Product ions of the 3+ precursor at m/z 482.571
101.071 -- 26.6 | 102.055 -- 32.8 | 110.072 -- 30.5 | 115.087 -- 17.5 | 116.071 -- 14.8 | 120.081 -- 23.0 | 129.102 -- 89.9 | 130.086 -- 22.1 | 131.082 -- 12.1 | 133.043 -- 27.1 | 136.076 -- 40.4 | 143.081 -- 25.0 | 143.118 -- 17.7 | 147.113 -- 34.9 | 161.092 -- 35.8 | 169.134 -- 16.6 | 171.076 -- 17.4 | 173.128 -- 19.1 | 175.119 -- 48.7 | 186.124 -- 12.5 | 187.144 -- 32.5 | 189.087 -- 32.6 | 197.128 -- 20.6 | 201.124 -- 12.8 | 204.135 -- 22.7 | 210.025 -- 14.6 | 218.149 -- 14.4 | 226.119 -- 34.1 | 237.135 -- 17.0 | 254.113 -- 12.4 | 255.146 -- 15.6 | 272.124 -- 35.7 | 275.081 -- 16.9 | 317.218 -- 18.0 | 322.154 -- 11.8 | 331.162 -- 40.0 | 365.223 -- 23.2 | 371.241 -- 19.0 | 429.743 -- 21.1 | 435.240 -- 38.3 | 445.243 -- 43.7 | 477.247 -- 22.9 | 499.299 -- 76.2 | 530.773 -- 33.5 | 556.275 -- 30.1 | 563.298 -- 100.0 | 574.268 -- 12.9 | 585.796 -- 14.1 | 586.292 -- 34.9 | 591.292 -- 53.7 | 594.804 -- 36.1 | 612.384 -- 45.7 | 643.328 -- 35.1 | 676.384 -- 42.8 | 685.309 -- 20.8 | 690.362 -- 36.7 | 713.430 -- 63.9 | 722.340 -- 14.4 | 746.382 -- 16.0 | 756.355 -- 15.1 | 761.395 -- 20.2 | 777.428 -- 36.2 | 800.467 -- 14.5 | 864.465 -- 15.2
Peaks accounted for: 129.102 [y1-H2O]; 591.292 [y5]; 331.162 [b3]; 690.362 [y6]; 147.113 [y1]; 102.055 [immonium E]; 556.275 [b5]; 133.043 [immonium C(cam)]; 101.071 [immonium Q]; 477.247 [y4]; 204.135 [y2]; 130.086 [y1-NH3]; 685.309 [b6]; 761.395 [y7]; 317.218 [y3]; 756.355 [b7]; 574.268 [y5-NH3]; 186.124 [y2-H2O]
Peptide call: KSDPQEAVNC[Carbamidomethyl]LGK
P(correct): 99%
Chemical formula: C59H100N18O22S | Calculated mass: 1444.6980 Da | Share of listed intensity explained: 29% | From protein: Alpha-soluble NSF attachment protein (DPMN_101682, A0A9D4R8J9) | Measured neutral mass: 1444.691 Da | Order not fixed by the main ion series: K1-D3, P4-Q5
Further peaks fit a co-eluting peptide: TSTIQIM[Oxidation]R [z=2] - 175.119 [y1]; 189.087 [b2]; 322.154 [y2]; 435.240 [y3]; 563.298 [y4]; 676.384 [y5]; 777.428 [y6]; 864.465 [y7]

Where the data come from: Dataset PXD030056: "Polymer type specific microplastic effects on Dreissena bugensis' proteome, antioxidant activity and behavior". This sample is of Dreissena rostriformis bugensis origin. Conditions of this sample: material: digestive gland. The peptides result from digestion with trypsin. For these measurements the instrument was Q Exactive HF-X.